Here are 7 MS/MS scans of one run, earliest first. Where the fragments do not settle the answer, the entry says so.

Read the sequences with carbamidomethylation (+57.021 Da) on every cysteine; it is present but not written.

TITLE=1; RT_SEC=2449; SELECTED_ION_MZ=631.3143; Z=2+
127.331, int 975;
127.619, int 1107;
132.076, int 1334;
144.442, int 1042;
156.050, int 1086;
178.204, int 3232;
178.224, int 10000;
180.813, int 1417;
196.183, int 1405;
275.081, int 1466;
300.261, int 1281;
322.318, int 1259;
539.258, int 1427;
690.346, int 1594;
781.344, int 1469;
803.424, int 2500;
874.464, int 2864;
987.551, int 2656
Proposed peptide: NCLALADDK(gg)K
Match probability: 60%
Runners-up: NCLALADDKK(gg) (30%)
Same sequence; the site is what is uncertain.
Peaks accounted for for the first candidate:
275.081 → b2
690.346 → y5
803.424 → y6
874.464 → y7
987.551 → y8

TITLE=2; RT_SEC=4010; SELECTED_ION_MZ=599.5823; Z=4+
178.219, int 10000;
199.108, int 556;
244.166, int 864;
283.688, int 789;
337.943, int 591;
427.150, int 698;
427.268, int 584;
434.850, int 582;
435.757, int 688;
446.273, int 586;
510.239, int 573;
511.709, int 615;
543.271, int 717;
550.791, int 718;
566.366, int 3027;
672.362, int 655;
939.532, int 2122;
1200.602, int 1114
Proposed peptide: K(gg)VEDAKIAILTCPFEPPKPK
Match probability: 35%
Runners-up: KVEDAK(gg)IAILTCPFEPPKPK (25%); anything else (40%)
Same sequence; the site is what is uncertain.
Peaks accounted for for the first candidate:
244.166 → y2
283.688 → y5²⁺
566.366 → y5
939.532 → y8
1200.602 → y10

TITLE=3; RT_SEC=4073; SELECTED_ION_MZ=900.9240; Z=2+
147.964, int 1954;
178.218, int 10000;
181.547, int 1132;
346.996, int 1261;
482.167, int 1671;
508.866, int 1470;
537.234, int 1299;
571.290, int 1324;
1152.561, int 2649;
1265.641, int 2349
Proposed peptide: DAYWIAMNSSLK(gg)CK
Match probability: 55%
Runners-up: DAYWIAMNSSLKCK(gg) (5%); anything else (40%)
Same sequence; the site is what is uncertain.
Peaks accounted for for the first candidate:
1152.561 → y9
1265.641 → y10

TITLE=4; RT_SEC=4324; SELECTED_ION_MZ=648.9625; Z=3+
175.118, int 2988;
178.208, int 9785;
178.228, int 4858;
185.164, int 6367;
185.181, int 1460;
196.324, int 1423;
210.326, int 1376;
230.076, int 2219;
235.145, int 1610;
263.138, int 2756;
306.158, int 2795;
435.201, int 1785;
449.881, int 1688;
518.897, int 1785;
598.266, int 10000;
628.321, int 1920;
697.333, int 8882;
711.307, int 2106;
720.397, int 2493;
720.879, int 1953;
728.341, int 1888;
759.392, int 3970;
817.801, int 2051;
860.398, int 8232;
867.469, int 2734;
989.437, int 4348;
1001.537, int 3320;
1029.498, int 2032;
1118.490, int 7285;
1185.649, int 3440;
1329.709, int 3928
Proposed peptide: NDAK(gg)NAVEEYVYEMR
Match probability: 99%
Mods: a diglycine remnant of ubiquitin on K4; Elemental formula: C82H125N23O30S; Error: -1.4 ppm; Backbone bonds with an ion: 10 of 14
Peaks accounted for:
175.118 → y1
230.076 → b2
235.145 → YV-CO internal
263.138 → YV internal
306.158 → y2
435.201 → y3
598.266 → y4
697.333 → y5
711.307 → b6-NH3
728.341 → b6
860.398 → y6
989.437 → y7
1118.490 → y8

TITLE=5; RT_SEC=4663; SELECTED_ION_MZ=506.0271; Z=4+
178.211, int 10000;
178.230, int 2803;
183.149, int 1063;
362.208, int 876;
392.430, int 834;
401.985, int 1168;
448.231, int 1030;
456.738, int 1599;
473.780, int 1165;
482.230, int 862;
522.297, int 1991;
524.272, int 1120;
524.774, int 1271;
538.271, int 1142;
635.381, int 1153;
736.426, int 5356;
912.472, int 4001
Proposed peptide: K(gg)HSQFIGYPITLFVEK
Match probability: 90%
Mods: a diglycine remnant of ubiquitin on K1; Elemental formula: C96H145N23O25; Error: +0.5 ppm; Backbone bonds with an ion: 5 of 15
Peaks accounted for:
362.208 → TLF internal
448.231 → b7-NH3²⁺
456.738 → b7²⁺
473.780 → y8²⁺
522.297 → y4
538.271 → b8²⁺
635.381 → y5
736.426 → y6
912.472 → b7

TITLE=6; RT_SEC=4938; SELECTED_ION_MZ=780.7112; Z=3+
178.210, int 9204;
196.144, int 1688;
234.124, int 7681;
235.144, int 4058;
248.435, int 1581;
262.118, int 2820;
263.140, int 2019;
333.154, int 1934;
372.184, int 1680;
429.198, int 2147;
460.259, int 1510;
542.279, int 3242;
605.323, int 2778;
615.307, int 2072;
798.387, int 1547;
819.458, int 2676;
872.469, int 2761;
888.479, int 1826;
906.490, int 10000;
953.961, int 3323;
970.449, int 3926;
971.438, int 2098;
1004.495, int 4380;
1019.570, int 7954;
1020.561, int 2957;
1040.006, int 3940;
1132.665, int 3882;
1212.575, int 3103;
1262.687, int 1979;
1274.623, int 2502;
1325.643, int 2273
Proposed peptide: NFATSLYSMIK(gg)GDTSGDYKK
Match probability: 90%
Mods: a diglycine remnant of ubiquitin on K11; Elemental formula: C102H158N26O35S; Error: +0.6 ppm; Backbone bonds with an ion: 7 of 19
Peaks accounted for:
234.124 → a2
262.118 → b2
333.154 → b3
798.387 → y7
953.961 → y16²⁺
970.449 → y9
1004.495 → y17²⁺
1040.006 → y18²⁺
1212.575 → y10
1325.643 → y11

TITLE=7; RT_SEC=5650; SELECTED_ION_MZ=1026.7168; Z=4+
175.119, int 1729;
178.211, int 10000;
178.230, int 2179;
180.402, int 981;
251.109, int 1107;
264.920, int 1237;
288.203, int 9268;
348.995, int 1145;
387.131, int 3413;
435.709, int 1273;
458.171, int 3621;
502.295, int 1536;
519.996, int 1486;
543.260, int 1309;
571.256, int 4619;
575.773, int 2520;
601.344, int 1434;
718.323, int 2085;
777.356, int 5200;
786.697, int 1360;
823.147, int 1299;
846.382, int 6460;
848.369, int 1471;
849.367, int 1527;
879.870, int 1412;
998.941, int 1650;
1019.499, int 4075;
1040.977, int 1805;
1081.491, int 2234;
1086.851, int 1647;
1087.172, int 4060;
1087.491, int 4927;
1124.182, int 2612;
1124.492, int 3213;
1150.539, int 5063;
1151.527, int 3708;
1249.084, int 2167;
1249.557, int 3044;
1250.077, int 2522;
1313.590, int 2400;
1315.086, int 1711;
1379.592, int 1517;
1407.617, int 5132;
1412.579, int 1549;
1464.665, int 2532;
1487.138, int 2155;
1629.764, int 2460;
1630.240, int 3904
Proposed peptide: CPEALFQPSFLGMESCGIHETTFNSIMK(gg)CDVDIR
Match probability: 90%
Mods: a diglycine remnant of ubiquitin on K28; Elemental formula: C175H271N47O57S5; Error: +0.6 ppm; Backbone bonds with an ion: 15 of 33
Peaks accounted for:
175.119 → y1
288.203 → y2
387.131 → b3
458.171 → b4
502.295 → y4
543.260 → a5
571.256 → b5
575.773 → y8²⁺
718.323 → b6
777.356 → y6
846.382 → b7
1019.499 → y7
1081.491 → b19²⁺
1150.539 → y8
1249.084 → y20²⁺
1313.590 → y21²⁺
1407.617 → y23²⁺
1629.764 → y27²⁺

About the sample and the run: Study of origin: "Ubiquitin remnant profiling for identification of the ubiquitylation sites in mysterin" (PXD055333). The specimen is from Homo sapiens. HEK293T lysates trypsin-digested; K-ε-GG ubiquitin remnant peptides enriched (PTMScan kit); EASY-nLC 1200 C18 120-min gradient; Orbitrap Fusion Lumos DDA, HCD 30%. Conditions of this sample: strain: HEK293T; material: cells; genotype: mysterin wild type overexpression; extract: K-ε-GG ubiquitin remnant peptide enrichment. Peptides were generated by digestion with trypsin. MS instrument: Orbitrap Fusion Lumos | fragmentation: HCD.